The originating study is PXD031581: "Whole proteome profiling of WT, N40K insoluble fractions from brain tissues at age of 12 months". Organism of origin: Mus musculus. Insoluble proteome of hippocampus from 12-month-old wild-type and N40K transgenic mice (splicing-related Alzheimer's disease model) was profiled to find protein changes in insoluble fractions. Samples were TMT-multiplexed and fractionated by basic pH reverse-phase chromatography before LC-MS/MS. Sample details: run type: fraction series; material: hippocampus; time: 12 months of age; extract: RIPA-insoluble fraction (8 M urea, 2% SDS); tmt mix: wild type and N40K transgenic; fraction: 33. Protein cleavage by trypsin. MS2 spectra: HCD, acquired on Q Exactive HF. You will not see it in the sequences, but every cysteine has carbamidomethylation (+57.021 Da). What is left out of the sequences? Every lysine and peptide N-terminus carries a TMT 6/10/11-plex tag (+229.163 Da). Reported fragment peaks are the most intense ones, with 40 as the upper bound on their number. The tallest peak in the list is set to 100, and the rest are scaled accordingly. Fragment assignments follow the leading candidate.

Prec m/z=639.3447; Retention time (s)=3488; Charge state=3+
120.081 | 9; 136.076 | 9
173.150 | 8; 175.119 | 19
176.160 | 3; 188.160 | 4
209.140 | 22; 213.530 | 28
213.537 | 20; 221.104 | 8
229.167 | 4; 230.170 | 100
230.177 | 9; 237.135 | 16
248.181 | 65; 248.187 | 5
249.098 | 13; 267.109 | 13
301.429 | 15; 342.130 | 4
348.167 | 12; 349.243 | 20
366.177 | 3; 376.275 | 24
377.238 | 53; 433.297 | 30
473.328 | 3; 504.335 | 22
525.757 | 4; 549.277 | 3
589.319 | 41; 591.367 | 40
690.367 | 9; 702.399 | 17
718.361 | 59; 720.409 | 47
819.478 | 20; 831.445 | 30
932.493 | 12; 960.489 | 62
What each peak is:
m/z 376.275: y1
m/z 433.297: y2
m/z 504.335: y3
m/z 591.367: y4
m/z 720.409: y5
m/z 819.478: y6
m/z 377.238: b1
m/z 589.319: b3
m/z 718.361: b4
m/z 831.445: b5
m/z 960.489: b6
m/z 549.277: b7^2
m/z 702.399: y5-18
m/z 349.243: a1
m/z 690.367: a4
m/z 932.493: a6
m/z 209.140: int HV-28
m/z 237.135: int HV
m/z 249.098: int EH-18
m/z 267.109: int EH
m/z 342.130: int PDE
m/z 348.167: int EHV-18
m/z 366.177: int EHV
m/z 120.081: F immonium
m/z 230.170: intact tag
Likeliest peptide: FPDELEHVESAGK
Chance of being right: 0.99
Close rivals: none
Mods: only the fixed ones | Chemical formula: C80[13C]8H136N18[15N]2O27 | Error: +1.6 ppm | Share of listed intensity explained: 77% | Bonds covered: 11 of 12 | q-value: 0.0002 | From protein: Protein diaphanous homolog 2 (Diaph2, O70566) | Position in protein: 891-903 | Protein's organism: Mus musculus | Precursor neutral mass: 1915.012 Da